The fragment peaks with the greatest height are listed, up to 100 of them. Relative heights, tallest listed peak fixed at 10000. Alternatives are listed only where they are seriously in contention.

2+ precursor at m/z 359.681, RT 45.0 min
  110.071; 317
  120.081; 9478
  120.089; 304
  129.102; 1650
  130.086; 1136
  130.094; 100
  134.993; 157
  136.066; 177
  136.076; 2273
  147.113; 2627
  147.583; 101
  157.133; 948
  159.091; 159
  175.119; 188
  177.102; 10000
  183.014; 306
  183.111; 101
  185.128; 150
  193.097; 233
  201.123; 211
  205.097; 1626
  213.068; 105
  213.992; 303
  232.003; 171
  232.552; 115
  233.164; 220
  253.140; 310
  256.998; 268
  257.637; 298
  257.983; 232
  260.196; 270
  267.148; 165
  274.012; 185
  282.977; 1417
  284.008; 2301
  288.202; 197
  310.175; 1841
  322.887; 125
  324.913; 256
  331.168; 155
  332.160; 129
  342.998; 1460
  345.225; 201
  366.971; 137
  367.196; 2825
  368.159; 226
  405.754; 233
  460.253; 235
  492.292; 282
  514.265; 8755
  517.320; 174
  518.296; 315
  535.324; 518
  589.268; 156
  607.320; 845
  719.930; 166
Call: GFFGYK
Probability correct: 0.95
Chemical formula: C37H47N7O8; Monoisotopic mass: 717.3486 Da; Matched intensity: 74%; Backbone bonds with an ion: 5 of 5; Source protein: Solute carrier family 12 member 2 (SLC12A2, P55011); Taxon: Homo sapiens; Measured neutral mass: 717.347 Da
Labelled peaks:
120.081	imm. F
129.102	y1-H2O
130.086	y1-NH3
136.076	imm. Y
147.113	y1
177.102	a2
205.097	b2
257.637	y4++
310.175	y2
331.168	y5++
367.196	y3
368.159	FGY internal
514.265	y4

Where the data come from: Source species: Homo sapiens. Proteins were proteolysed with trypsin. How were the ions fragmented? By HCD.